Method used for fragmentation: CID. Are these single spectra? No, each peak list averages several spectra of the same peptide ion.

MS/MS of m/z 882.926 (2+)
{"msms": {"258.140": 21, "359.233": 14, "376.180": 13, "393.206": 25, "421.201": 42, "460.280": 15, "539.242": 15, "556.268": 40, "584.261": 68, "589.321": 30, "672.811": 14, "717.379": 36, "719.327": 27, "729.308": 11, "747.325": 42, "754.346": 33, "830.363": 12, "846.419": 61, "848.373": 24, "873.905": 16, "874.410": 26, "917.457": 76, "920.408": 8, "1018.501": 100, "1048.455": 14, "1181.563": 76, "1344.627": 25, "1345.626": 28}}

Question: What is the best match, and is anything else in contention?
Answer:
- SGIYYYTAEQETLAR, probability 0.99

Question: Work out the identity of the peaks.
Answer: b(3) 258.14, y(3) 359.23, a(4) 393.21, b(4) 421.20, y(4) 460.28, a(5) 556.27, b(5) 584.26, y(5) 589.32, y(11)²⁺ 672.81, y(6) 717.38, a(6) 719.33, b(6)-H2O 729.31, b(6) 747.33, y(12)²⁺ 754.35, b(7)-H2O 830.36, y(7) 846.42, b(7) 848.37, prec-H2O²⁺ 873.91, prec-NH3²⁺ 874.41, y(8) 917.46, y(9) 1018.50, b(9) 1048.46, y(10) 1181.56, y(11) 1344.63, y(11) 13C 1345.63

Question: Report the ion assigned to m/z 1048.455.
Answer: The signal at m/z 1048.455 corresponds to b(9), namely the first 9 residues (SGIYYYTAE), charge 1+.

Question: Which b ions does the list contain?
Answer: b3, b4, b5, b6, b7 and b9.